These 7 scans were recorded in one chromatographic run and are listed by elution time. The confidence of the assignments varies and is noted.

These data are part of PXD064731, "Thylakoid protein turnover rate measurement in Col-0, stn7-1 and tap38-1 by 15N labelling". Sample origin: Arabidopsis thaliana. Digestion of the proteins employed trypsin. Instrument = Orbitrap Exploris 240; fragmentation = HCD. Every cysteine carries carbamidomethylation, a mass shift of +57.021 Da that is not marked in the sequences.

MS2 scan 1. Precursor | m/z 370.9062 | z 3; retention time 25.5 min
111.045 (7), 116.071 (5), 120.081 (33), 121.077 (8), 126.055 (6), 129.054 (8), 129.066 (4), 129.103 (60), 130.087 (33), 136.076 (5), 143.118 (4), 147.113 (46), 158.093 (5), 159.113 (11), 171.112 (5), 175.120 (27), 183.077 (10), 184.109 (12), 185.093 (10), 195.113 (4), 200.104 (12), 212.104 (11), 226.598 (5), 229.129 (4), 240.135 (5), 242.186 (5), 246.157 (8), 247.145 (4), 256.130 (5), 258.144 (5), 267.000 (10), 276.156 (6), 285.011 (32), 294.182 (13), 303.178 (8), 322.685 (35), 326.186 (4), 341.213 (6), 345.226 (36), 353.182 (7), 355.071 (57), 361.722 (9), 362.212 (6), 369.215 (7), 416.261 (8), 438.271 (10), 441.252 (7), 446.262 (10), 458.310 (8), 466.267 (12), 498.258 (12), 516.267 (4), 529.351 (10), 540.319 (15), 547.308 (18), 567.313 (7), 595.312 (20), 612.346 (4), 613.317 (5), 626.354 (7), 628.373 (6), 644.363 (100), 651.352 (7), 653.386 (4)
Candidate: IKVPNTIVAR (fairly high)
Formula: C50H91N15O13
Monoisotopic mass: 1109.6921 Da
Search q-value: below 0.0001
Observed mass: 1109.697 Da
Peak annotations:
111.045 7 unassigned
116.071 5 unassigned
120.081 33 unassigned
121.077 8 unassigned
126.055 6 unassigned
129.054 8 unassigned
129.066 4 unassigned
129.103 60 unassigned
130.087 33 unassigned
136.076 5 unassigned
143.118 4 unassigned
147.113 46 unassigned
158.093 5 y1-NH3
159.113 11 unassigned
171.112 5 unassigned
175.120 27 y1
183.077 10 unassigned
184.109 12 unassigned
185.093 10 unassigned
195.113 4 unassigned
200.104 12 unassigned
212.104 11 unassigned
226.598 5 unassigned
229.129 4 y2-NH3
240.135 5 unassigned
242.186 5 b2
246.157 8 y2
247.145 4 unassigned
256.130 5 unassigned
258.144 5 unassigned
267.000 10 unassigned
276.156 6 unassigned
285.011 32 unassigned
294.182 13 unassigned
303.178 8 unassigned
322.685 35 unassigned
326.186 4 unassigned
341.213 6 unassigned
345.226 36 y3
353.182 7 unassigned
355.071 57 unassigned
361.722 9 unassigned
362.212 6 unassigned
369.215 7 unassigned
416.261 8 unassigned
438.271 10 unassigned
441.252 7 unassigned
446.262 10 unassigned
458.310 8 y4
466.267 12 unassigned
498.258 12 unassigned
516.267 4 unassigned
529.351 10 unassigned
540.319 15 unassigned
547.308 18 unassigned
567.313 7 unassigned
595.312 20 unassigned
612.346 4 unassigned
613.317 5 unassigned
626.354 7 unassigned
628.373 6 unassigned
644.363 100 unassigned
651.352 7 unassigned
653.386 4 unassigned

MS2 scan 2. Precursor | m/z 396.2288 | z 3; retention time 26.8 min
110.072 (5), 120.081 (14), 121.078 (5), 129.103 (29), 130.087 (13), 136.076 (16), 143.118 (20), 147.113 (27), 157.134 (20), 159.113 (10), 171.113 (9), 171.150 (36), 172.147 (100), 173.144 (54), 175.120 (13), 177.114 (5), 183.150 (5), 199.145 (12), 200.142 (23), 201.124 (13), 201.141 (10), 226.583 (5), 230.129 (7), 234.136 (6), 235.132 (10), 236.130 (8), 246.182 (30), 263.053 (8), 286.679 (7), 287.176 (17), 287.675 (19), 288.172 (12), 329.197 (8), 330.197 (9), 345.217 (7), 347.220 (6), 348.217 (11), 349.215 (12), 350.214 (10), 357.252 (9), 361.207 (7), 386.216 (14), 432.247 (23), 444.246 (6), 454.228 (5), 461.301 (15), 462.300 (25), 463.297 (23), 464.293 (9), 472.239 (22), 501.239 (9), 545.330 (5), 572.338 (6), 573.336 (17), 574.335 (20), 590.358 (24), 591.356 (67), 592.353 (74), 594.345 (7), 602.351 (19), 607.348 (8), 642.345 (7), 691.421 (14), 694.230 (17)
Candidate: KVDEIGLADVK (high)
Formula: C52H91N13O18
Monoisotopic mass: 1185.6605 Da
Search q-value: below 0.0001
Observed mass: 1185.665 Da
Peak annotations:
110.072 5 unassigned
120.081 14 unassigned
121.078 5 unassigned
129.103 29 y1-H2O
130.087 13 y1-NH3
136.076 16 unassigned
143.118 20 unassigned
147.113 27 y1
157.134 20 unassigned
159.113 10 unassigned
171.113 9 unassigned
171.150 36 unassigned
172.147 100 unassigned
173.144 54 unassigned
175.120 13 unassigned
177.114 5 unassigned
183.150 5 unassigned
199.145 12 unassigned
200.142 23 unassigned
201.124 13 unassigned
201.141 10 unassigned
226.583 5 unassigned
230.129 7 unassigned
234.136 6 unassigned
235.132 10 unassigned
236.130 8 unassigned
246.182 30 y2
263.053 8 unassigned
286.679 7 unassigned
287.176 17 unassigned
287.675 19 unassigned
288.172 12 unassigned
329.197 8 unassigned
330.197 9 unassigned
345.217 7 unassigned
347.220 6 unassigned
348.217 11 unassigned
349.215 12 y7-H2O++
350.214 10 unassigned
357.252 9 unassigned
361.207 7 y3
386.216 14 unassigned
432.247 23 y4
444.246 6 a4
454.228 5 b4-H2O
461.301 15 unassigned
462.300 25 unassigned
463.297 23 unassigned
464.293 9 unassigned
472.239 22 b4
501.239 9 unassigned
545.330 5 y5
572.338 6 unassigned
573.336 17 unassigned
574.335 20 unassigned
590.358 24 unassigned
591.356 67 unassigned
592.353 74 unassigned
594.345 7 unassigned
602.351 19 y6
607.348 8 unassigned
642.345 7 b6
691.421 14 unassigned
694.230 17 unassigned

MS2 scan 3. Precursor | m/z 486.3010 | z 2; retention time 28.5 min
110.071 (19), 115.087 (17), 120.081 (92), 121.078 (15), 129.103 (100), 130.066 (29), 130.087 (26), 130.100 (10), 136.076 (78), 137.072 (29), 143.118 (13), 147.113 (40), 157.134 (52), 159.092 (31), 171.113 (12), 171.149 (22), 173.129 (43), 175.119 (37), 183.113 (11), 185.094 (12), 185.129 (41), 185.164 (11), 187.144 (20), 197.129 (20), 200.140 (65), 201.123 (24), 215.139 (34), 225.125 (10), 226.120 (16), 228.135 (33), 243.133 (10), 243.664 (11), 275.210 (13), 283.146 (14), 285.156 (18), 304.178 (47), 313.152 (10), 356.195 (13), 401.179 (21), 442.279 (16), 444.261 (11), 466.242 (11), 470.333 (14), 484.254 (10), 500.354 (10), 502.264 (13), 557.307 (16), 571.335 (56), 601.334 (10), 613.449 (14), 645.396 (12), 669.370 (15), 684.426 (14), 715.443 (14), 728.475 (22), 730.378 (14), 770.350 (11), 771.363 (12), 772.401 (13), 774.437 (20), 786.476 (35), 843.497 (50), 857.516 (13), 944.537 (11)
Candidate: KDDLLVIR (fairly high)
Formula: C43H78N12O13
Monoisotopic mass: 970.5811 Da
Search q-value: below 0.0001
Observed mass: 970.587 Da
Peak annotations:
110.071 19 unassigned
115.087 17 unassigned
120.081 92 unassigned
121.078 15 unassigned
129.103 100 unassigned
130.066 29 unassigned
130.087 26 unassigned
130.100 10 unassigned
136.076 78 unassigned
137.072 29 unassigned
143.118 13 unassigned
147.113 40 unassigned
157.134 52 unassigned
159.092 31 unassigned
171.113 12 unassigned
171.149 22 unassigned
173.129 43 unassigned
175.119 37 y1
183.113 11 unassigned
185.094 12 unassigned
185.129 41 unassigned
185.164 11 unassigned
187.144 20 unassigned
197.129 20 unassigned
200.140 65 unassigned
201.123 24 unassigned
215.139 34 unassigned
225.125 10 unassigned
226.120 16 b2-H2O
228.135 33 unassigned
243.133 10 unassigned
243.664 11 unassigned
275.210 13 unassigned
283.146 14 unassigned
285.156 18 unassigned
304.178 47 unassigned
313.152 10 unassigned
356.195 13 unassigned
401.179 21 unassigned
442.279 16 unassigned
444.261 11 unassigned
466.242 11 unassigned
470.333 14 unassigned
484.254 10 unassigned
500.354 10 y4
502.264 13 unassigned
557.307 16 unassigned
571.335 56 unassigned
601.334 10 unassigned
613.449 14 y5
645.396 12 unassigned
669.370 15 unassigned
684.426 14 unassigned
715.443 14 unassigned
728.475 22 y6
730.378 14 unassigned
770.350 11 unassigned
771.363 12 unassigned
772.401 13 unassigned
774.437 20 unassigned
786.476 35 unassigned
843.497 50 y7
857.516 13 unassigned
944.537 11 unassigned

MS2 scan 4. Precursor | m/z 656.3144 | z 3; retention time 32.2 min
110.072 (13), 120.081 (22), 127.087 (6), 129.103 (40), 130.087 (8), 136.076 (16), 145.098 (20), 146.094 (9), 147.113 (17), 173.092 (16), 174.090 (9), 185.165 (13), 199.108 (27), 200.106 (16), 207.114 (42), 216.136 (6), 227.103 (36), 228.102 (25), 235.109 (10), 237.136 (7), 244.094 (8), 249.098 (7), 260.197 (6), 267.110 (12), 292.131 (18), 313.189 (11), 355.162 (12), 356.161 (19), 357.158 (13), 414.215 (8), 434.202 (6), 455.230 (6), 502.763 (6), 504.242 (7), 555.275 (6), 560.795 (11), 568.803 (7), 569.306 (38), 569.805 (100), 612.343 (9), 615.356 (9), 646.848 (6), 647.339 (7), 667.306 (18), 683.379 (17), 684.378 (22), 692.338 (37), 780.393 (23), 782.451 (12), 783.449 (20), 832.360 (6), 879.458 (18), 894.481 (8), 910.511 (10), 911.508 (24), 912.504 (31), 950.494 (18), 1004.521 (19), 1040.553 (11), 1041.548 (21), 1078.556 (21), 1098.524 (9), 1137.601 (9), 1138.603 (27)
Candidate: EHSM(+15.99)IFAMPSKPGEFSR (medium) / EHSMIFAM(+15.99)PSKPGEFSR (very low)
Observed mass: 1965.921 Da
Peak annotations for the first candidate:
110.072 13 imm. H
120.081 22 imm. F
127.087 6 unassigned
129.103 40 unassigned
130.087 8 unassigned
136.076 16 unassigned
145.098 20 unassigned
146.094 9 unassigned
147.113 17 unassigned
173.092 16 unassigned
174.090 9 unassigned
185.165 13 unassigned
199.108 27 unassigned
200.106 16 unassigned
207.114 42 unassigned
216.136 6 unassigned
227.103 36 unassigned
228.102 25 unassigned
235.109 10 unassigned
237.136 7 unassigned
244.094 8 unassigned
249.098 7 b2-H2O
260.197 6 unassigned
267.110 12 b2
292.131 18 unassigned
313.189 11 unassigned
355.162 12 unassigned
356.161 19 unassigned
357.158 13 unassigned
414.215 8 unassigned
434.202 6 unassigned
455.230 6 unassigned
502.763 6 y9++
504.242 7 unassigned
555.275 6 unassigned
560.795 11 unassigned
568.803 7 unassigned
569.306 38 unassigned
569.805 100 unassigned
612.343 9 unassigned
615.356 9 unassigned
646.848 6 unassigned
647.339 7 unassigned
667.306 18 unassigned
683.379 17 unassigned
684.378 22 unassigned
692.338 37 y6
780.393 23 unassigned
782.451 12 unassigned
783.449 20 unassigned
832.360 6 unassigned
879.458 18 unassigned
894.481 8 unassigned
910.511 10 unassigned
911.508 24 unassigned
912.504 31 unassigned
950.494 18 unassigned
1004.521 19 y9
1040.553 11 unassigned
1041.548 21 unassigned
1078.556 21 unassigned
1098.524 9 unassigned
1137.601 9 unassigned
1138.603 27 unassigned
Likely interfering peptide: SFGAAVIYNNEK (2+), giving y1 147.113, b2 235.109, b3 292.131, b5 434.202, y4 504.242, y5 667.306, y6 780.393, y7 879.458, y8 950.494, y10 1078.556

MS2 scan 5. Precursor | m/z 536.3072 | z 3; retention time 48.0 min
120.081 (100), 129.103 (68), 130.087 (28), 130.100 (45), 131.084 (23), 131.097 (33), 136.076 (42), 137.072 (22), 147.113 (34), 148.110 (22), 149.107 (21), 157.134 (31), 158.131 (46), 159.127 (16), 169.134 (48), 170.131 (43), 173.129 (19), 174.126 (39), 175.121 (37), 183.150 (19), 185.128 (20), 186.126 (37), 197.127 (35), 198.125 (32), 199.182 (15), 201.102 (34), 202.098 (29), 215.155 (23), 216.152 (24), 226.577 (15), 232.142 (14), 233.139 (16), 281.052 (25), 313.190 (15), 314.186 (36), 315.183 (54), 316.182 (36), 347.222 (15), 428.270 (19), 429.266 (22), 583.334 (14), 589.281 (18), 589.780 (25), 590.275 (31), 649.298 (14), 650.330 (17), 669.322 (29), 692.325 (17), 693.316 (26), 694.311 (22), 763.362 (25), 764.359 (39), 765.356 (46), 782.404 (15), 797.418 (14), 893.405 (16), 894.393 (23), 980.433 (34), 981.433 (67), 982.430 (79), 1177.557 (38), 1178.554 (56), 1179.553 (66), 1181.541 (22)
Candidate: QVGNAVPPPLAFALGR (low)
Observed mass: 1605.900 Da
Peak annotations:
120.081 100 imm. F
129.103 68 unassigned
130.087 28 unassigned
130.100 45 unassigned
131.084 23 unassigned
131.097 33 unassigned
136.076 42 unassigned
137.072 22 unassigned
147.113 34 unassigned
148.110 22 unassigned
149.107 21 unassigned
157.134 31 unassigned
158.131 46 unassigned
159.127 16 unassigned
169.134 48 unassigned
170.131 43 unassigned
173.129 19 unassigned
174.126 39 unassigned
175.121 37 y1
183.150 19 unassigned
185.128 20 unassigned
186.126 37 unassigned
197.127 35 unassigned
198.125 32 unassigned
199.182 15 unassigned
201.102 34 unassigned
202.098 29 unassigned
215.155 23 unassigned
216.152 24 unassigned
226.577 15 unassigned
232.142 14 y2
233.139 16 unassigned
281.052 25 unassigned
313.190 15 unassigned
314.186 36 unassigned
315.183 54 unassigned
316.182 36 unassigned
347.222 15 unassigned
428.270 19 unassigned
429.266 22 unassigned
583.334 14 unassigned
589.281 18 unassigned
589.780 25 unassigned
590.275 31 unassigned
649.298 14 unassigned
650.330 17 unassigned
669.322 29 unassigned
692.325 17 unassigned
693.316 26 unassigned
694.311 22 unassigned
763.362 25 unassigned
764.359 39 unassigned
765.356 46 unassigned
782.404 15 unassigned
797.418 14 unassigned
893.405 16 unassigned
894.393 23 unassigned
980.433 34 unassigned
981.433 67 unassigned
982.430 79 unassigned
1177.557 38 unassigned
1178.554 56 unassigned
1179.553 66 unassigned
1181.541 22 unassigned

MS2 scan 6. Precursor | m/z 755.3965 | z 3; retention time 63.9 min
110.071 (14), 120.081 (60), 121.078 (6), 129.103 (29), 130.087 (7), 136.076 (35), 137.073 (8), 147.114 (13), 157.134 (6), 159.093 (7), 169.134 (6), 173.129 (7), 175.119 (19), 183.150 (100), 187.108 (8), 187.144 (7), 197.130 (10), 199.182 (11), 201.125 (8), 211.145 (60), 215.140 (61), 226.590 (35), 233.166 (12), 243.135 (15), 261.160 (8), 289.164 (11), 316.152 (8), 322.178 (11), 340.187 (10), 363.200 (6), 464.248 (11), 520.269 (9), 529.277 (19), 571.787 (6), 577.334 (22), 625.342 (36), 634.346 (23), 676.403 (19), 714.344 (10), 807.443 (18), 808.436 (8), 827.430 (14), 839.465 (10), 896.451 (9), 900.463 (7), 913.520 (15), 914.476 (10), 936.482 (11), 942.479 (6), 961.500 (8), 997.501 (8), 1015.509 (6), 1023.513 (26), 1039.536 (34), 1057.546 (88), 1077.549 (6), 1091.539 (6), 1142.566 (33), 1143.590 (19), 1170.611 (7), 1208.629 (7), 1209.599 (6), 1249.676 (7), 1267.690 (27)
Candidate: RIEGEELSLDVSEMVITSTR (fairly high)
Formula: C94H162N26O36S
Monoisotopic mass: 2263.1366 Da
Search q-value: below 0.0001
Observed mass: 2263.168 Da
Peak annotations:
110.071 14 unassigned
120.081 60 unassigned
121.078 6 unassigned
129.103 29 unassigned
130.087 7 unassigned
136.076 35 unassigned
137.073 8 unassigned
147.114 13 unassigned
157.134 6 unassigned
159.093 7 unassigned
169.134 6 unassigned
173.129 7 unassigned
175.119 19 y1
183.150 100 unassigned
187.108 8 unassigned
187.144 7 unassigned
197.130 10 unassigned
199.182 11 unassigned
201.125 8 unassigned
211.145 60 unassigned
215.140 61 unassigned
226.590 35 unassigned
233.166 12 unassigned
243.135 15 unassigned
261.160 8 unassigned
289.164 11 unassigned
316.152 8 unassigned
322.178 11 unassigned
340.187 10 unassigned
363.200 6 y3
464.248 11 y4
520.269 9 unassigned
529.277 19 unassigned
571.787 6 b10++
577.334 22 y5
625.342 36 unassigned
634.346 23 unassigned
676.403 19 y6
714.344 10 b6
807.443 18 y7
808.436 8 unassigned
827.430 14 b7
839.465 10 unassigned
896.451 9 b8-H2O
900.463 7 unassigned
913.520 15 unassigned
914.476 10 unassigned
936.482 11 y8
942.479 6 b17-H2O++
961.500 8 unassigned
997.501 8 unassigned
1015.509 6 unassigned
1023.513 26 y9
1039.536 34 unassigned
1057.546 88 unassigned
1077.549 6 unassigned
1091.539 6 unassigned
1142.566 33 b10
1143.590 19 unassigned
1170.611 7 unassigned
1208.629 7 unassigned
1209.599 6 unassigned
1249.676 7 unassigned
1267.690 27 unassigned

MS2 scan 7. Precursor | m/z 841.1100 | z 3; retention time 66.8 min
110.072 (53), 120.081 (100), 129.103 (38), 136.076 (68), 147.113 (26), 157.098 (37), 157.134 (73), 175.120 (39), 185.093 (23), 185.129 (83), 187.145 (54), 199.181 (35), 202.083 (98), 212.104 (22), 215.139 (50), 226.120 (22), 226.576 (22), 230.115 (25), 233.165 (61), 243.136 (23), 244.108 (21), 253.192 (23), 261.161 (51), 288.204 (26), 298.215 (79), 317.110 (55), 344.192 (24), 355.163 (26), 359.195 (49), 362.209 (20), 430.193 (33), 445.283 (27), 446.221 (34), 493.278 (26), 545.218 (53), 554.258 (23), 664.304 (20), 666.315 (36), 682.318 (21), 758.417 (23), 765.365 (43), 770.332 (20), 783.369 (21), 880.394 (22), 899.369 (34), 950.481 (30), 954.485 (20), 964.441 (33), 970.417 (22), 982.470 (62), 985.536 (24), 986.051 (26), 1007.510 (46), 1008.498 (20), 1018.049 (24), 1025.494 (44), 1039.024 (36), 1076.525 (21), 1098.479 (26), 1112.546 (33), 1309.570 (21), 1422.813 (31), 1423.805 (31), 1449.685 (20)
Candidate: ALLFLGSGSIIHSM(+15.99)EAIVGYSPDK (fairly high)
Formula: C114H181N27O35S
Monoisotopic mass: 2520.2934 Da
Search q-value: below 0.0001
Observed mass: 2520.308 Da
Peak annotations:
110.072 53 imm. H
120.081 100 imm. F
129.103 38 y1-H2O
136.076 68 imm. Y
147.113 26 y1
157.098 37 unassigned
157.134 73 a2
175.120 39 unassigned
185.093 23 unassigned
185.129 83 b2
187.145 54 unassigned
199.181 35 unassigned
202.083 98 internal GSG
212.104 22 unassigned
215.139 50 unassigned
226.120 22 unassigned
226.576 22 unassigned
230.115 25 unassigned
233.165 61 unassigned
243.136 23 unassigned
244.108 21 unassigned
253.192 23 unassigned
261.161 51 unassigned
288.204 26 unassigned
298.215 79 b3
317.110 55 unassigned
344.192 24 unassigned
355.163 26 unassigned
359.195 49 y3
362.209 20 unassigned
430.193 33 unassigned
445.283 27 b4
446.221 34 y4
493.278 26 unassigned
545.218 53 unassigned
554.258 23 unassigned
664.304 20 unassigned
666.315 36 y6
682.318 21 unassigned
758.417 23 unassigned
765.365 43 y7
770.332 20 unassigned
783.369 21 unassigned
880.394 22 unassigned
899.369 34 unassigned
950.481 30 y19-CH4SO++
954.485 20 unassigned
964.441 33 unassigned
970.417 22 unassigned
982.470 62 y19++
985.536 24 unassigned
986.051 26 unassigned
1007.510 46 unassigned
1008.498 20 unassigned
1018.049 24 unassigned
1025.494 44 unassigned
1039.024 36 y20++
1076.525 21 unassigned
1098.479 26 unassigned
1112.546 33 y21++
1309.570 21 unassigned
1422.813 31 unassigned
1423.805 31 unassigned
1449.685 20 y13